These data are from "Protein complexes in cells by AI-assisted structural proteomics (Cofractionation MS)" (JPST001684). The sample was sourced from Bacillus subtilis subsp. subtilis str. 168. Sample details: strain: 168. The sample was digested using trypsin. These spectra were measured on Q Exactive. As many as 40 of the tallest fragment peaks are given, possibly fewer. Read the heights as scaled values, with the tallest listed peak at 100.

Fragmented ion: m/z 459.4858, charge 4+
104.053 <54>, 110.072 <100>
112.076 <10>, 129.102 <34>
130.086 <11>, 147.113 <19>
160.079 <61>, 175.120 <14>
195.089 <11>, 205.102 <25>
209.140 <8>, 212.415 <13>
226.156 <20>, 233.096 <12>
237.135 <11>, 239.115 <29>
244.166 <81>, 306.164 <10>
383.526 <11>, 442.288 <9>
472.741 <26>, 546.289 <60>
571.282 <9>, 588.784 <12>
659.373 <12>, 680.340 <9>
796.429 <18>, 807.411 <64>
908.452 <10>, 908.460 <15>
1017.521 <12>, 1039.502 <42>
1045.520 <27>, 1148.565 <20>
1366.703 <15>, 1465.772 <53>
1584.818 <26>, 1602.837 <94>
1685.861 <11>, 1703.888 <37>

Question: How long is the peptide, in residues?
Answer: Residues: 16.

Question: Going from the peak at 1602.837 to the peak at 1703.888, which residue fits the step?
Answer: The residue mass of threonine (T) is 101.048, which matches the gap of 101.051.

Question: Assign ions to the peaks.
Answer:
104.053,M immonium
110.072,H immonium
129.102,y1-H2O
130.086,y1-NH3
147.113,y1
205.102,a2
209.140,int HV-CO
226.156,y2-H2O
233.096,b2
237.135,int HV
239.115,int TH
244.166,y2
546.289,y5
588.784,b10^2
659.373,y6
796.429,y7
1039.502,b9
1366.703,y12
1465.772,y13
1584.818,y14-H2O
1602.837,y14
1685.861,y15-H2O
1703.888,y15

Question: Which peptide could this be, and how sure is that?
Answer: MTHVLRGEDHISNTPK (99%)

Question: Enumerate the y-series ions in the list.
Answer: y1, y2, y5, y6, y7, y12, y13, y14 and y15.

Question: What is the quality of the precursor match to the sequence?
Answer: The error is -0.8 ppm relative to the theoretical m/z of 459.4862.

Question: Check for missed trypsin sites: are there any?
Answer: Yes, 1: after R6.